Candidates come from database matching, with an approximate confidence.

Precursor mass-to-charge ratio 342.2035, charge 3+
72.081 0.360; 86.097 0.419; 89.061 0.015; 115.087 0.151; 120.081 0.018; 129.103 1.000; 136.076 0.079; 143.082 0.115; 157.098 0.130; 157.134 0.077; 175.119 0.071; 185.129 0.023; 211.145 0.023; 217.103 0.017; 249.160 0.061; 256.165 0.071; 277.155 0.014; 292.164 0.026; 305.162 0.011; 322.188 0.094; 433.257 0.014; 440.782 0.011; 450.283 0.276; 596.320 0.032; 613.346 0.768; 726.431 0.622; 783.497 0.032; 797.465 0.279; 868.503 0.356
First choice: GVAALYKFR (99%)
PTMs: none | Chemical formula: C49H77N13O11 | Calculated mass: 1023.5866 Da | Precursor mass error: +2.1 ppm | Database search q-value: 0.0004 | Protein's organism: Homo sapiens | Order not fixed by the main ion series: G1-V2
Matched peaks: 129.10 [a2]; 613.35 [y4]; 726.43 [y5]; 86.10 [L/I immonium]; 72.08 [V immonium]; 868.50 [y7]; 797.47 [y6]; 450.28 [y3]; 115.09 [internal AA-CO]; 157.10 [b2]; 143.08 [internal AA]; 322.19 [y2]; 136.08 [Y immonium]; 157.13 [internal AL-CO]; 256.17 [internal AAL]; 175.12 [y1]; 249.16 [internal LY-CO]; 596.32 [y4-NH3]; 292.16 [internal YK]; 185.13 [internal AL]; 120.08 [F immonium]; 277.16 [internal LY]; 433.26 [y3-NH3]; 305.16 [y2-NH3]

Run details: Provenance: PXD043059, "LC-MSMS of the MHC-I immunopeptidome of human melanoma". Source species: Homo sapiens. Experimental condition: extract: MHC class I immunoprecipitated peptides. Prep note: protease digestion skipped. Instrument of acquisition: orbitrap.